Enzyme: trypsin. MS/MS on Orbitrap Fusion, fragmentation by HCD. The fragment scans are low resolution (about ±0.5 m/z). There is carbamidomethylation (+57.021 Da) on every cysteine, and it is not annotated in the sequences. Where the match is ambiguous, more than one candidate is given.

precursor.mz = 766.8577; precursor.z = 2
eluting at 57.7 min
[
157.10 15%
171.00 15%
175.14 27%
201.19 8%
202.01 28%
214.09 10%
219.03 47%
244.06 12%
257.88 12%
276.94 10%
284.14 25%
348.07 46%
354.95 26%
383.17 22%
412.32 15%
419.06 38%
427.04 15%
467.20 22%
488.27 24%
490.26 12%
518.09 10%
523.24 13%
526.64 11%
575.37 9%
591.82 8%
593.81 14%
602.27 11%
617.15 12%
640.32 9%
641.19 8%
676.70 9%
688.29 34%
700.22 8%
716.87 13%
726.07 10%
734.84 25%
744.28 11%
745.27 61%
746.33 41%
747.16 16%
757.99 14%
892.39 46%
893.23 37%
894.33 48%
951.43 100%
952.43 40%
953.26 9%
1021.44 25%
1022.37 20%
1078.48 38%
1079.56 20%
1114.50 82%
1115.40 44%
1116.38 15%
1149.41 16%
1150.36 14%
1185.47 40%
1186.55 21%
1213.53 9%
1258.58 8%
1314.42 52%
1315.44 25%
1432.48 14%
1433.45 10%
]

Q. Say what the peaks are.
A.
157.10 → y1-H2O
175.14 → y1
219.03 → b2
348.07 → b3
419.06 → b4
467.20 → y3
757.99 → p-H2O(2+)
894.33 → y7
951.43 → y8
952.43 → y8 isotope
1114.50 → y9
1115.40 → y9 isotope
1185.47 → y10
1186.55 → y10 isotope
1314.42 → y11
1315.44 → y11 isotope

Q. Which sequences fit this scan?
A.
  AM(ox)EAYGSNLIYER, 0.99

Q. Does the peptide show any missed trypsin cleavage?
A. Zero missed sites.

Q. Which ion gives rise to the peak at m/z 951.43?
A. The ion y8 accounts for m/z 951.43: the last 8 residues (GSNLIYER), charge 1+.